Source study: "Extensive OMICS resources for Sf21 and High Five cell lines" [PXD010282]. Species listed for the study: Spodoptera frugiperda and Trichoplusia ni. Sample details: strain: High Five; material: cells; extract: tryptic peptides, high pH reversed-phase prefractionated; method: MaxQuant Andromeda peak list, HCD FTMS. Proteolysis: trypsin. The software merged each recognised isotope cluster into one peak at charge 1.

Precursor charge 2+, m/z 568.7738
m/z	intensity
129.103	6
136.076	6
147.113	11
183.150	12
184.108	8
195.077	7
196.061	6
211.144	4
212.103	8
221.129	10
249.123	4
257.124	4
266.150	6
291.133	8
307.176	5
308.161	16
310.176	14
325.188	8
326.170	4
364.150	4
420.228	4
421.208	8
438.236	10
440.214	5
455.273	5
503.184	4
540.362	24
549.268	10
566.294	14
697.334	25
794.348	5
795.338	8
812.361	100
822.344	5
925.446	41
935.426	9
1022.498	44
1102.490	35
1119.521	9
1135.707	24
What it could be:
1. NPLDMQQYK (99%)
Modified residues: none
Elemental formula: C49H77N13O16S
Theoretical neutral mass: 1135.5332 Da
Backbone bonds with an ion: 8 of 8
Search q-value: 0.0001
Precursor neutral mass: 1135.533 Da
Order not fixed by the main ion series: none
Annotated peaks:
129.103	6	y1-H2O
136.076	6	imm Y
147.113	11	y1
183.150	12	internal PL-CO
184.108	8	a2
195.077	7	b2-NH3
196.061	6	n/a
211.144	4	internal PL
212.103	8	b2
221.129	10	n/a
249.123	4	n/a
257.124	4	internal QQ
266.150	6	n/a
291.133	8	n/a
307.176	5	b3-H2O
308.161	16	b3-NH3
310.176	14	y2
325.188	8	b3
326.170	4	internal PLD
364.150	4	n/a
420.228	4	n/a
421.208	8	y3-NH3
438.236	10	y3
440.214	5	b4
455.273	5	n/a
503.184	4	n/a
540.362	24	n/a
549.268	10	y4-NH3
566.294	14	y4
697.334	25	y5
794.348	5	y6-H2O
795.338	8	y6-NH3
812.361	100	y6
822.344	5	n/a
925.446	41	y7
935.426	9	n/a
1022.498	44	y8
1102.490	35	n/a
1119.521	9	n/a
1135.707	24	n/a